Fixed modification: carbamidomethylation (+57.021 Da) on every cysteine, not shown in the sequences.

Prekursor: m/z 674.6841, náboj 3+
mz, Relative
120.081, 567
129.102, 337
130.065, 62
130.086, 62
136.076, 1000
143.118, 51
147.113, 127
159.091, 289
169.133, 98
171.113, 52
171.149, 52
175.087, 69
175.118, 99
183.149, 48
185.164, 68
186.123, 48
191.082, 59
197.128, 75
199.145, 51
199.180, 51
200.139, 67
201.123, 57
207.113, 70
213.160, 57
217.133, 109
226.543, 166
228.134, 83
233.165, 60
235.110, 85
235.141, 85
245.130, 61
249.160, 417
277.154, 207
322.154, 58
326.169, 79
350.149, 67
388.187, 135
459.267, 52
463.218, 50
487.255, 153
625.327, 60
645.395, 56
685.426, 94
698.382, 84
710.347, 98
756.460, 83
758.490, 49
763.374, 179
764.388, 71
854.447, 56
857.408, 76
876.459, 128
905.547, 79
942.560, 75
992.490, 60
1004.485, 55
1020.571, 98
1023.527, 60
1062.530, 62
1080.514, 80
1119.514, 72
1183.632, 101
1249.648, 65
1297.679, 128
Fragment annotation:
y1 +K	147.11
y5	645.40
y7 +FL	905.55
y8 +D	1020.57
y9 +Y	1183.63
y10 +N	1297.68
b2 +YL	277.15
y1-H2O	129.10
y1-NH3	130.09
a2	249.16
int(LV-CO)	185.16
int(LV)	213.16
int(YW-CO)	322.15
int(YW)	350.15
Imm-F	120.08
Imm-Y	136.08
Imm-W	159.09
Proposed sequence: YLVYWNYDFLEQIKK (very strong, 99%)
Error: +0.3 ppm
Cleavages seen: 7 of 14
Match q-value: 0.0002
Protein match: Tm0771-like C-terminal domain-containing protein (Ferpe_0211, H9UA19)
Neutral mass: 2021.030 Da

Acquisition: Organism of origin: Fervidobacterium pennivorans DSM 9078. Cleaved with trypsin. Measured on Orbitrap Exploris 480.